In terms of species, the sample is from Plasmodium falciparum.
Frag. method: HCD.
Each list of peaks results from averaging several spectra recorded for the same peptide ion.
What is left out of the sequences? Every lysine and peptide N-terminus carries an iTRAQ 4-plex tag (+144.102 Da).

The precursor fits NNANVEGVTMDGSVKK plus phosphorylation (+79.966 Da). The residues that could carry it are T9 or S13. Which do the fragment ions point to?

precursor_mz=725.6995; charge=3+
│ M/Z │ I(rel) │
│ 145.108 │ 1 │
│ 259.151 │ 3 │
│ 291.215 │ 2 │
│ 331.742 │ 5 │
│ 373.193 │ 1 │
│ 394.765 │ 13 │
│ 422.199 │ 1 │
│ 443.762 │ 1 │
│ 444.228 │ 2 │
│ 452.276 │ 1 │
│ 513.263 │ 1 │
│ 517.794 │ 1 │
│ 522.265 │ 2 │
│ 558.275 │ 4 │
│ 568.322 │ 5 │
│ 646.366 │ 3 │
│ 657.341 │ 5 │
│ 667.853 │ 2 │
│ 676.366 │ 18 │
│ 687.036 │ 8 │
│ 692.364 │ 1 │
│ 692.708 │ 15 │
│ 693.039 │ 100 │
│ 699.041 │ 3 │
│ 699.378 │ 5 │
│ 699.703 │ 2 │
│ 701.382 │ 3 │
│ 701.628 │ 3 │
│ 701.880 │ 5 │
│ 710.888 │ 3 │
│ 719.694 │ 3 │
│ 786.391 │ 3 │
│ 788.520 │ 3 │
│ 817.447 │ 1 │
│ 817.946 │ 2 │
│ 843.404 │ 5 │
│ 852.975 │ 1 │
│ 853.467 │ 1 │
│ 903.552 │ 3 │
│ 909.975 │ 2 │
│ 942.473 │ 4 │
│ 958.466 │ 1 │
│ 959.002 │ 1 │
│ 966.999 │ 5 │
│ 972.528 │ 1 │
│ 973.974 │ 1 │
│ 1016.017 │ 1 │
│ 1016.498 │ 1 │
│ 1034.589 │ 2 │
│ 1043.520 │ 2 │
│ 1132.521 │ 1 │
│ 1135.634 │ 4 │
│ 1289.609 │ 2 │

The modification is located at S13, i.e. NNANVEGVTMDGS(ph)VKK. The ions b9 at 1043.520 and b11 at 1289.609 fit S13 and not T9.

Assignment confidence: very high
Marked peaks: whole tag at 145.108, b1 at 259.151, y1 at 291.215, y3^2+ at 331.742, b2 at 373.193, y5-H3PO4^2+ at 394.765, b3 at 444.228, y6-H3PO4^2+ at 452.276, y7-H3PO4^2+ at 517.794, b4 at 558.275, y8-H3PO4^2+ at 568.322, y10-H3PO4^2+ at 646.366, b5 at 657.341, parent-H3PO4^3+ at 693.039, y11-H3PO4^2+ at 710.888, parent-H2O^3+ at 719.694, b6 at 786.391, y5-H3PO4 at 788.520, y13-H3PO4^2+ at 817.447, y13-H3PO4^2+ M+1 at 817.946, b7 at 843.404, y14-H3PO4^2+ at 852.975, y14-H3PO4^2+ M+1 at 853.467, y6-H3PO4 at 903.552, y15-H3PO4^2+ at 909.975, b8 at 942.473, y7-H3PO4 at 1034.589, b9 at 1043.520, y8-H3PO4 at 1135.634, b11 at 1289.609